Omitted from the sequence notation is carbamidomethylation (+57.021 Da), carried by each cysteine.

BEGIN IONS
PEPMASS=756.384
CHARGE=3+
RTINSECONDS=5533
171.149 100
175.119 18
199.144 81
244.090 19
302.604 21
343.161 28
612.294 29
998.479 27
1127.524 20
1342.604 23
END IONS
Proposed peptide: VVVDQIASLTDQSAIDWHNR
ID confidence: 90%
Close rivals: nothing close
Mods: none
Elemental formula: C98H155N29O33
Calculated monoisotopic mass: 2266.1342 Da
Explained intensity: 89%
Bonds covered: 5 of 19
Residues whose order the peaks leave open: V3-L9, T10-Q12, S13-D16, W17-N19
Labelled peaks: a2 at 171.149, y1 at 175.119, b2 at 199.144, internal DQ at 244.090, internal VDQ at 343.161, y4 at 612.294, y8 at 998.479, y11 at 1342.604

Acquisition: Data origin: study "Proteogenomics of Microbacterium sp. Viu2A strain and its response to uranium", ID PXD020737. The sample was sourced from Microbacterium sp. Experimental condition: strain: Viu2A. Proteolysis: trypsin. The instrument in this experiment was Q Exactive HF.